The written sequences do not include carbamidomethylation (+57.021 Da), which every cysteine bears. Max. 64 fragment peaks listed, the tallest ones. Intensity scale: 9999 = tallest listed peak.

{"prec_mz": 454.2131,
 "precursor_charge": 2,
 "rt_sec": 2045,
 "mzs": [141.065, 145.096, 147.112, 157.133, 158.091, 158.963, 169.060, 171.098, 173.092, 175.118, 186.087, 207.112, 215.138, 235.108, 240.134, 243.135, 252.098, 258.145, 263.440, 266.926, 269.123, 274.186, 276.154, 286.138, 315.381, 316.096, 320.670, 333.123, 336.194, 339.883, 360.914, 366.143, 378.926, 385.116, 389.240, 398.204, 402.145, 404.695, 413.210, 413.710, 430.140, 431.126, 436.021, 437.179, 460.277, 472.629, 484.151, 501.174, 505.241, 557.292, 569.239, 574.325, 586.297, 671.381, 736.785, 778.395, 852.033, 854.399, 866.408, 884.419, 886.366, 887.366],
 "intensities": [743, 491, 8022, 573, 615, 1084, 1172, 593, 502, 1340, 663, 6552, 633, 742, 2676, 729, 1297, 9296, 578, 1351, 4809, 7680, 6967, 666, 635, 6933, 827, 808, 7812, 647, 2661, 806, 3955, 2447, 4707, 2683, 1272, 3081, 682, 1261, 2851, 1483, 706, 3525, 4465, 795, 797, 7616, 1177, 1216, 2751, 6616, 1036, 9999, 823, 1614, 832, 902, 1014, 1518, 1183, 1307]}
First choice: EGM[Oxidation]NAIEK
P(correct): 99%
Molecular formula: C36H62N10O15S
Precursor mass error: -0.0 ppm
Backbone bonds with an ion: 5 of 7
Organism: Bdellovibrio bacteriovorus
Neutral mass: 906.412 Da
Order taken from the database: E1-M3
Explained peaks: 147.112 is y1; 169.060 is b2-H2O; 258.145 is y2-H2O; 276.154 is y2; 316.096 is b3-H2O; 333.123 is internal-M[Oxidation]NA; 389.240 is y3; 430.140 is b4-H2O; 431.126 is b4-NH3; 460.277 is y4; 501.174 is b5-H2O; 557.292 is y5-NH3; 574.325 is y5

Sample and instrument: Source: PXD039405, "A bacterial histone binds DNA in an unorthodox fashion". The sample: organism: Bdellovibrio bacteriovorus; material: cells; extract: whole cell extract; method: Q Exactive, HCD, 120 min gradient. Proteins were cut into peptides with trypsin. Tandem mass spectra were obtained by HCD.